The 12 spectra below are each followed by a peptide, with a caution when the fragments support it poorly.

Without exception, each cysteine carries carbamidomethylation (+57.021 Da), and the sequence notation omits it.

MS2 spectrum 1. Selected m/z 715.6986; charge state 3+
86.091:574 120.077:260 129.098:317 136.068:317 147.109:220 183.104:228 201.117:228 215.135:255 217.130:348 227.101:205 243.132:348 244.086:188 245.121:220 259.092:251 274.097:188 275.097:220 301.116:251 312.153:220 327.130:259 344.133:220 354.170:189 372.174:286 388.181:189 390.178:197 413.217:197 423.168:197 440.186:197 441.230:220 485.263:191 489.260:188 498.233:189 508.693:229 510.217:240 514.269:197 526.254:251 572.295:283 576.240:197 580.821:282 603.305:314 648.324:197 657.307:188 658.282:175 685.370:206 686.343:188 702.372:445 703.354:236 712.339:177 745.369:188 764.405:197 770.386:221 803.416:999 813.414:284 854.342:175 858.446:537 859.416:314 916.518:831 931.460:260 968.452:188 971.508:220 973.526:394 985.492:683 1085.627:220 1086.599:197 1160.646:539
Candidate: LEELSLEGNPFLTVNDNLK (high, 99%)
PTMs: none
Mass error: -12.2 ppm
Share of listed intensity explained: 38%
Species: Homo sapiens
Order not shown by the fragments: L1-E2, E7-N9, P10-F11, D16-L18
Fragment annotation: 120.08 -> immonium F, 147.11 -> y1, 215.14 -> a2, 243.13 -> b2, 354.17 -> b3-H2O, 372.17 -> b3, 485.26 -> b4, 489.26 -> y4, 572.30 -> b5, 580.82 -> y10++, 603.31 -> y5, 685.37 -> b6, 702.37 -> y6, 803.42 -> y7, 916.52 -> y8, 968.45 -> b9-NH3, 985.49 -> b9, 1160.65 -> y10

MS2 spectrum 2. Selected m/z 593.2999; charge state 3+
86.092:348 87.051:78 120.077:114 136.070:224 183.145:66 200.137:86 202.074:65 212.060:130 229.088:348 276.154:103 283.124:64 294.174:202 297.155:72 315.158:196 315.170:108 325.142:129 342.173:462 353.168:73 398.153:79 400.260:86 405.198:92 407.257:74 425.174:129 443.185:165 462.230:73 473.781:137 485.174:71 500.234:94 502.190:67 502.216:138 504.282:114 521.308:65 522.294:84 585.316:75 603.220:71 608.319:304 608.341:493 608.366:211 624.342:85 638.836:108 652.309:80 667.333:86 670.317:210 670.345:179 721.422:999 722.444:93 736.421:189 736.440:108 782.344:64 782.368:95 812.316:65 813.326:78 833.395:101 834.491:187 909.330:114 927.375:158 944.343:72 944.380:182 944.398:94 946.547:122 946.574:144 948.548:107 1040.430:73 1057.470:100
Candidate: NNLCPSGSNIISNLFK (fairly high, 90%)
PTMs: only the fixed ones
Mass error: -2.8 ppm
Share of listed intensity explained: 36%
Species: Homo sapiens
Order not shown by the fragments: N1-L3, P5-S8, N13-K16
Fragment annotation: 342.17 -> b3, 443.19 -> int(PSGSN), 462.23 -> int(SNLF), 485.17 -> b4-NH3, 502.22 -> b4, 504.28 -> y4-NH3, 521.31 -> y4, 608.34 -> y5, 638.84 -> y12++, 721.42 -> y6, 813.33 -> b8-NH3, 927.38 -> b9-NH3, 944.38 -> b9, 948.55 -> y8, 1040.43 -> b10-NH3, 1057.47 -> b10

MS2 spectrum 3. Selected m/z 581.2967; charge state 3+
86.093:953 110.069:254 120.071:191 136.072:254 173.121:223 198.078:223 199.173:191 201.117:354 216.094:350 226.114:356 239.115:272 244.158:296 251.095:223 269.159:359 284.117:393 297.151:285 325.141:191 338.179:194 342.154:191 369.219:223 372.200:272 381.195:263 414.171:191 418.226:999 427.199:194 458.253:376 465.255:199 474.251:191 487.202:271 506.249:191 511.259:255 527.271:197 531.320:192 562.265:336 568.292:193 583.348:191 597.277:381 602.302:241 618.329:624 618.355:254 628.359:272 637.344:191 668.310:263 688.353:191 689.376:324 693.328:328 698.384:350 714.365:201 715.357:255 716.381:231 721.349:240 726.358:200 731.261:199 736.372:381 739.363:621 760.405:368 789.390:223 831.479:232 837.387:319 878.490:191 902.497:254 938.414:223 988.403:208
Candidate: GGTVPADLEAAAASLPSSK (fairly high, 90%)
PTMs: none
Mass error: -12.1 ppm
Share of listed intensity explained: 24%
Species: Homo sapiens
Order not shown by the fragments: G1-T3, P5-E9, P16-K19
Fragment annotation: 86.09 -> immonium L/I, 216.09 -> b3, 297.15 -> b4-H2O, 372.20 -> y8-NH3++, 418.23 -> y4, 531.32 -> y5, 618.36 -> y6, 689.38 -> y7, 714.37 -> y15++, 760.41 -> y8, 902.50 -> y10

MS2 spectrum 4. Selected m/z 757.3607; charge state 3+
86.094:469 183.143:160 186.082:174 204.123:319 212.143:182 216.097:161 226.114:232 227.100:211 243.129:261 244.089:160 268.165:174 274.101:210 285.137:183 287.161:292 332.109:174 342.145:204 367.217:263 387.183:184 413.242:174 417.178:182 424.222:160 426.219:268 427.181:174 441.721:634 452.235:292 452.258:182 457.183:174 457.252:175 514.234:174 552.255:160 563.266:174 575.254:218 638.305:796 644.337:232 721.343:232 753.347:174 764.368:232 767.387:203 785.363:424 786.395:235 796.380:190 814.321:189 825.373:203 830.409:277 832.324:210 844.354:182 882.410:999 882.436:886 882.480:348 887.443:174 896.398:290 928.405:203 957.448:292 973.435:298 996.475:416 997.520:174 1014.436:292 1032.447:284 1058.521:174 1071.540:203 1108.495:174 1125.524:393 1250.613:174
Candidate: GTGVSEDGELSIENPFGETFGK (fairly high, 90%)
PTMs: none
Mass error: +9.5 ppm
Share of listed intensity explained: 33%
Species: Homo sapiens
Order not shown by the fragments: G1-G3, V4-E9, L10-S11, P15-F16, G17-E18, T19-K22
Fragment annotation: 86.09 -> immonium L/I, 216.10 -> b3, 332.11 -> int(SED), 441.72 -> y8++, 452.26 -> y4, 563.27 -> y10++, 638.31 -> y6, 814.32 -> b9-H2O, 832.32 -> b9, 882.44 -> y8, 996.48 -> y9, 1014.44 -> b11-H2O, 1032.45 -> b11, 1108.50 -> y10-NH3, 1125.52 -> y10

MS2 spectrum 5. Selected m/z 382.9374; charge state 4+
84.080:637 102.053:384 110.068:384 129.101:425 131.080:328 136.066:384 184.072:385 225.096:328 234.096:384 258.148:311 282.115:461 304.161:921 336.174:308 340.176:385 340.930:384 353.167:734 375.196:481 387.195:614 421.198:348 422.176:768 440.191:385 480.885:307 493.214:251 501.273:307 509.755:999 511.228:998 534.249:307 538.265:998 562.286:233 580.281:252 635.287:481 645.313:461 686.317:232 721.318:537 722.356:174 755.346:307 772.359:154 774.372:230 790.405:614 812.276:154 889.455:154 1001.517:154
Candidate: HSGASAEVQKEEEK (high, 99%)
PTMs: none
Mass error: +2.6 ppm
Share of listed intensity explained: 49%
Species: Homo sapiens
Order not shown by the fragments: H1-S2, A4-S5, Q9-K10, E11-K14
Fragment annotation: 84.08 -> immonium K-NH3, 129.10 -> y1-H2O, 225.10 -> b2, 258.15 -> y2-H2O, 282.12 -> b3, 340.18 -> y8+++, 387.20 -> y3-H2O, 422.18 -> b5-H2O, 440.19 -> b5, 493.21 -> b6-H2O, 509.76 -> y8++, 511.23 -> b6, 534.25 -> y4, 580.28 -> y10-NH3++, 645.31 -> y5-NH3, 721.32 -> b8-H2O, 790.41 -> y6, 889.46 -> y7

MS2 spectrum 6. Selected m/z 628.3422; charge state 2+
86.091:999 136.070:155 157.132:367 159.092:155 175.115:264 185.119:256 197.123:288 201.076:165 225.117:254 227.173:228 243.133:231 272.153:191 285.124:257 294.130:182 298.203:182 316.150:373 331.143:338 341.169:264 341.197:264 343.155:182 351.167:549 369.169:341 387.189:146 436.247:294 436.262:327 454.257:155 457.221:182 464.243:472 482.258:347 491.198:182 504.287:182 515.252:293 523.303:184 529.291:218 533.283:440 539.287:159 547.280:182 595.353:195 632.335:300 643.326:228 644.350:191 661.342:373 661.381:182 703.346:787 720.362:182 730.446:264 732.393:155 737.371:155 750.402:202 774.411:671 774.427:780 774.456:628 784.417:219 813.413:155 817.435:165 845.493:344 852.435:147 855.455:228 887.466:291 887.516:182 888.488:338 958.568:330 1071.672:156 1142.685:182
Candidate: (pyro)-QLGSILQDSLAK (fairly high, 90%)
PTMs: cyclisation to pyroglutamate on the N-terminus
Mass error: -9.6 ppm
Share of listed intensity explained: 24%
Species: Homo sapiens
Order not shown by the fragments: Q1-L2, G3-S4, D8-K12
Fragment annotation: 197.12 -> a2, 225.12 -> b2, 351.17 -> b4-H2O, 369.17 -> b4, 464.24 -> b5-H2O, 482.26 -> b5, 533.28 -> y5, 595.35 -> b6, 643.33 -> y6-H2O, 661.34 -> y6, 774.43 -> y7, 887.52 -> y8

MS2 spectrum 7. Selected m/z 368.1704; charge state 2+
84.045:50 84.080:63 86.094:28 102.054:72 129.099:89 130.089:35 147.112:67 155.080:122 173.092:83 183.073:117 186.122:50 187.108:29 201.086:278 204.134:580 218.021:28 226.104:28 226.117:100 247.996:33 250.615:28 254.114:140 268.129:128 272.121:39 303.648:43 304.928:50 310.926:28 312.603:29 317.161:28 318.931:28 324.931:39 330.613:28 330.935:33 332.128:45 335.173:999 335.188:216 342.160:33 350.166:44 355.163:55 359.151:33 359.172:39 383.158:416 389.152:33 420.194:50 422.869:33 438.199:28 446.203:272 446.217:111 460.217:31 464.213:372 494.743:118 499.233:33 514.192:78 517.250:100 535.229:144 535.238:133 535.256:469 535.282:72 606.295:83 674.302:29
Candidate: EAAEMGK (high, 99%)
PTMs: none
Mass error: -0.9 ppm
Share of listed intensity explained: 69%
Order not shown by the fragments: none
Fragment annotation: 84.05 -> immonium E-H2O, 84.08 -> immonium K-NH3, 102.05 -> a1, 147.11 -> y1, 173.09 -> a2, 186.12 -> y2-H2O, 187.11 -> y2-NH3, 201.09 -> b2, 204.13 -> y2, 254.11 -> b3-H2O, 268.13 -> y5++, 272.12 -> b3, 303.65 -> y6++, 317.16 -> y3-H2O, 332.13 -> int(AEM), 335.17 -> y3, 359.17 -> p-H2O++, 383.16 -> b4-H2O, 446.20 -> y4-H2O, 464.21 -> y4, 514.19 -> b5-H2O, 517.25 -> y5-H2O, 535.26 -> y5, 606.30 -> y6

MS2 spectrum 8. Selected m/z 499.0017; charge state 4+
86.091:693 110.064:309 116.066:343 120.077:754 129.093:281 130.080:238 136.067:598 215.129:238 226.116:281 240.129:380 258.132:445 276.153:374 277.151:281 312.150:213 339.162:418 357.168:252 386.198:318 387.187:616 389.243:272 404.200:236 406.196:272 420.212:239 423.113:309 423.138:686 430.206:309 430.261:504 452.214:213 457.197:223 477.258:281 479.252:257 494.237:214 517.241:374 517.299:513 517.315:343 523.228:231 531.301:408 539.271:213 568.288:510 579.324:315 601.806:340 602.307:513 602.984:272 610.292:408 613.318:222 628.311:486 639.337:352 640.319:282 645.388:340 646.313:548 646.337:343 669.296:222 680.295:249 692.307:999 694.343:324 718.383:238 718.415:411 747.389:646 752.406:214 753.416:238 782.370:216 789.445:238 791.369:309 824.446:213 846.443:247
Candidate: LGVCFDVPTASVTEIQEK (fairly high, 90%)
PTMs: only the fixed ones
Mass error: -4.9 ppm
Share of listed intensity explained: 22%
Species: Homo sapiens
Order not shown by the fragments: L1-C4, F5-D6, P8-S11, I15-Q16, E17-K18
Fragment annotation: 276.15 -> y2, 386.20 -> y3-H2O, 387.19 -> y3-NH3, 430.21 -> b4, 517.30 -> y4, 601.81 -> y11++, 646.34 -> y5, 692.31 -> b6, 747.39 -> y6, 791.37 -> b7, 846.44 -> y7

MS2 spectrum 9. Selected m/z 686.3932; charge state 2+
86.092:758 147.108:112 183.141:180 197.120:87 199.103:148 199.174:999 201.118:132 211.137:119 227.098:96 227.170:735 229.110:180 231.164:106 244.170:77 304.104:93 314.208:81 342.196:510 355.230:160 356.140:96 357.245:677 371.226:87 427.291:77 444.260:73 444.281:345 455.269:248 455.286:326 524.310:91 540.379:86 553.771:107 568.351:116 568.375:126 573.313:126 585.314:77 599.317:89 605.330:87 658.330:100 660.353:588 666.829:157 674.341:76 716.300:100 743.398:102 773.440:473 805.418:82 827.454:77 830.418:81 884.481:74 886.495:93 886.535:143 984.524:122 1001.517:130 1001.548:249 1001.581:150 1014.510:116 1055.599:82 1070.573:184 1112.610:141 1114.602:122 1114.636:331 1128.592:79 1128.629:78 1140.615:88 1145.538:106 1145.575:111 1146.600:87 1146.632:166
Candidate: KELIDDIERLK (fairly high, 90%)
PTMs: none
Mass error: -3.7 ppm
Share of listed intensity explained: 12%
Species: Homo sapiens
Order not shown by the fragments: K1-E2, I4-D5, D6-I7, E8-R9, L10-K11
Fragment annotation: 371.23 -> b3, 773.44 -> y6, 827.45 -> b7, 984.52 -> y8-NH3, 1001.55 -> y8, 1112.61 -> b9, 1114.64 -> y9

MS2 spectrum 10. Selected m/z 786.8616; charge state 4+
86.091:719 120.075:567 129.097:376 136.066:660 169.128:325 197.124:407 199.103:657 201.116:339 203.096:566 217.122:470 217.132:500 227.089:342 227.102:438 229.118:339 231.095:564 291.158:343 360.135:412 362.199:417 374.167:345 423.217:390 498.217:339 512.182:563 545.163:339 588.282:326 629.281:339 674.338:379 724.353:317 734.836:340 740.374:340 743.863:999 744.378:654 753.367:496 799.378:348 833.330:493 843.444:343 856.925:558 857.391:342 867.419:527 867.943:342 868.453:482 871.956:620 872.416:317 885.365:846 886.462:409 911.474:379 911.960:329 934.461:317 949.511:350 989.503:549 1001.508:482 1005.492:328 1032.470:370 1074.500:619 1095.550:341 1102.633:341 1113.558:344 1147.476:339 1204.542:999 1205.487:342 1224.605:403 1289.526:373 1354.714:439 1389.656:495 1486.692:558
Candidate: CVDHPYLFDGVEPEPFEVGDHLTEASGK (fairly high, 90%)
PTMs: only the fixed ones
Mass error: -0.3 ppm
Share of listed intensity explained: 20%
Species: Homo sapiens
Order not shown by the fragments: C1-H4, P5-F8, G10-E12, P13-E14, F16-E17, V18-E24, A25-K28
Fragment annotation: 362.20 -> y4, 512.18 -> b4, 743.86 -> y14++, 799.38 -> y15-H2O++, 856.93 -> y16++, 1032.47 -> b8, 1095.55 -> y11-H2O, 1113.56 -> y11, 1147.48 -> b9, 1224.61 -> y12-H2O, 1389.66 -> y13, 1486.69 -> y14

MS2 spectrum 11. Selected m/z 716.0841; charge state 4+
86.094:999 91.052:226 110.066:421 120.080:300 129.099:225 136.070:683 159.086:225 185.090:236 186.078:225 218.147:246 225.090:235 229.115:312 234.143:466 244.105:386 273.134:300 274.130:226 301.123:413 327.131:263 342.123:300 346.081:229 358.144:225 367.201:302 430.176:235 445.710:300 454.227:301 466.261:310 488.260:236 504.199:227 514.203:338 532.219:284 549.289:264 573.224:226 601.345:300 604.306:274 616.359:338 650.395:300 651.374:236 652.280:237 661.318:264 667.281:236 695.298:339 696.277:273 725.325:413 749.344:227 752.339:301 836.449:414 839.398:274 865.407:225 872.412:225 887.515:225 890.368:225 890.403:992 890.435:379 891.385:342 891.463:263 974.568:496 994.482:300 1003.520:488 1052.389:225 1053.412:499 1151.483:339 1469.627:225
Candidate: HYSSGYGQGDVLGFYINLPEDTETAK (low, 60%)
Fragment annotation: 86.09 -> immonium L/I, 120.08 -> immonium F, 218.15 -> y2, 273.13 -> a2, 445.71 -> y8++, 454.23 -> int(NLPE), 514.20 -> b5-H2O, 532.22 -> b5, 549.29 -> y5, 652.28 -> b13-H2O++, 872.41 -> y8-H2O, 890.40 -> y8, 1052.39 -> b10, 1151.48 -> b11

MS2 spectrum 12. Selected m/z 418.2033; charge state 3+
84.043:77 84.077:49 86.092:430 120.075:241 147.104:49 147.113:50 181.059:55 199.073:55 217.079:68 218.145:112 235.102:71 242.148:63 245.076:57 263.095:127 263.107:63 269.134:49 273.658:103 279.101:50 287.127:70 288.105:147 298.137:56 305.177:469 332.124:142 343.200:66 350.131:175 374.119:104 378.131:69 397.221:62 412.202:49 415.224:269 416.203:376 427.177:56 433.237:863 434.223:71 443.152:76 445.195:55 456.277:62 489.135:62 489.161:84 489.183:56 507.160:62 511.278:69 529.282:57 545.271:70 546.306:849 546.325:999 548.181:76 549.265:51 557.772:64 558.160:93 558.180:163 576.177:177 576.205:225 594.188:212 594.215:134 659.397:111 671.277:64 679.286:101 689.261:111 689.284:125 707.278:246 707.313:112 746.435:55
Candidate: EDFDSLLQSAK (high, 99%)
PTMs: none
Mass error: -8.2 ppm
Share of listed intensity explained: 52%
Species: Homo sapiens
Order not shown by the fragments: E1-D2, F3-D4
Fragment annotation: 84.04 -> immonium E-H2O, 147.11 -> y1, 217.08 -> a2, 218.15 -> y2, 242.15 -> int(LQ), 245.08 -> b2, 305.18 -> y3, 332.12 -> int(FDS-H2O), 350.13 -> int(FDS), 412.20 -> p-H2O+++, 415.22 -> y4-H2O, 416.20 -> y4-NH3, 433.24 -> y4, 489.16 -> b4-H2O, 507.16 -> b4, 546.33 -> y5, 576.21 -> b5-H2O, 594.22 -> b5, 659.40 -> y6, 679.29 -> a6, 689.28 -> b6-H2O, 707.28 -> b6, 746.44 -> y7

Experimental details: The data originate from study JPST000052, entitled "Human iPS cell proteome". Material from Homo sapiens was analysed. The sample was digested using trypsin. Instrument used: TripleTOF 5600.